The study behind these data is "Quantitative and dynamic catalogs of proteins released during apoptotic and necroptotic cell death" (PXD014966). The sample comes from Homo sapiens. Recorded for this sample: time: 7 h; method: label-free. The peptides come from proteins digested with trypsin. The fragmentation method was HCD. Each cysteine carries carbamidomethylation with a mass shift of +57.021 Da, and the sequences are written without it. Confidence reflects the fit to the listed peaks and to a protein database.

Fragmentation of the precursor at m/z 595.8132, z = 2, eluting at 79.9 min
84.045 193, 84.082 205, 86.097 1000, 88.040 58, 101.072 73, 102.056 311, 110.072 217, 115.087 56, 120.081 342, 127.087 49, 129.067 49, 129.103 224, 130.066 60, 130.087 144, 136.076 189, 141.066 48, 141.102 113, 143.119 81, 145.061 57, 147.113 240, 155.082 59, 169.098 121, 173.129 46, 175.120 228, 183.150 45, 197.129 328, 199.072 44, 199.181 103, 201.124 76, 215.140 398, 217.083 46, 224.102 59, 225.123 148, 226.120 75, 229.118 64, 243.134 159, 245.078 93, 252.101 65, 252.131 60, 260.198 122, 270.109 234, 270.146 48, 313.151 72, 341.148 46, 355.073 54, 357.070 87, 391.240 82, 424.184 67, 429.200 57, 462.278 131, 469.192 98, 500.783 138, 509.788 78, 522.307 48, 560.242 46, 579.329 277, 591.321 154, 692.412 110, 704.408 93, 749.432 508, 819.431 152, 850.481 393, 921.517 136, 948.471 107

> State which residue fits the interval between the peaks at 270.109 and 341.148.
With a residue mass of 71.037, alanine (A) matches the gap of 71.039.

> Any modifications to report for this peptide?
No.

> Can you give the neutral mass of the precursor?
Take the m/z, subtract 1.00728, multiply what remains by 2, and you get 1189.612 Da.

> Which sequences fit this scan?
DGPATGLGSFLR
Certainty: secure

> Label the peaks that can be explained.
{"L/I immonium": 86.097, "a1": 88.040, "F immonium": 120.081, "internal GP-CO": 127.087, "internal PA-CO": 141.102, "a2": 145.061, "internal GP": 155.082, "internal PA": 169.098, "y1": 175.120, "internal GPA": 226.120, "b3-H2O": 252.101, "b3": 270.109, "internal PAT": 270.146, "a4": 313.151, "b4": 341.148, "b5-H2O": 424.184, "y10-H2O^2+": 500.783, "y10^2+": 509.788, "y4": 522.307, "y5": 579.329, "y6": 692.412, "y7": 749.432, "y8": 850.481, "y9": 921.517}

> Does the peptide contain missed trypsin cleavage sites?
None present.

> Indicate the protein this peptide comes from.
DNA polymerase epsilon catalytic subunit A (POLE, Q07864), residues 1309 to 1320.

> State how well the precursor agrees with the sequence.
From the calculated m/z, 595.8118, an error of +2.3 ppm follows.